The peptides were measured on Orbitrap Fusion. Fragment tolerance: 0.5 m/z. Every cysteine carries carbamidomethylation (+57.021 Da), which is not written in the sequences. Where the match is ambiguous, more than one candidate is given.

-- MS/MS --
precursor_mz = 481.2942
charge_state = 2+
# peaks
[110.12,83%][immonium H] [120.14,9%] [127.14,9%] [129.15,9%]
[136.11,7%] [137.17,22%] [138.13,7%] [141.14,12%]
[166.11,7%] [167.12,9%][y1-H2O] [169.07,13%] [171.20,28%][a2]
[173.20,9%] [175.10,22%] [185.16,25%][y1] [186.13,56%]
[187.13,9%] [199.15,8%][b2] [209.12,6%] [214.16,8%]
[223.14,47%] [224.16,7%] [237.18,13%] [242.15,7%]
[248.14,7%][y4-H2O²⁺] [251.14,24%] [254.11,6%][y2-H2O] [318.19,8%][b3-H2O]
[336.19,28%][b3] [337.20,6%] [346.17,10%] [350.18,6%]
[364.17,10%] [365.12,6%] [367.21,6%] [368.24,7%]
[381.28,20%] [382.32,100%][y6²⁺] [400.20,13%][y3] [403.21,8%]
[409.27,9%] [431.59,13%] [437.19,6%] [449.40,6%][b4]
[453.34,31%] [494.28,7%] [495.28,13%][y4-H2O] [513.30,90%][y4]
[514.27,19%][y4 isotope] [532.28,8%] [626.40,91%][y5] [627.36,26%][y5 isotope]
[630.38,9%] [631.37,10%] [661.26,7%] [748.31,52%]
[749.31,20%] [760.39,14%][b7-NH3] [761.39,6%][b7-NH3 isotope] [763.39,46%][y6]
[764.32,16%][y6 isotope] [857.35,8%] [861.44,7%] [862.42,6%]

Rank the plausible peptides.
1. VVHIIQSR[Label:13C(6)15N(4)]: secure

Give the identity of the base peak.
The signal at m/z 382.32 is annotated y6²⁺: the last 6 residues (HIIQSR), charge 2+.

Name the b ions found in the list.
b2, b3 and b4.

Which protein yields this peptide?
Bromodomain-containing protein 4 (BRD4, O60885), residues 633 to 640 (other genes whose proteins hold it: 2).

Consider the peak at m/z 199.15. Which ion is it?
m/z 199.15 is assigned as b2, that is, the first 2 residues (VV), charge 1+.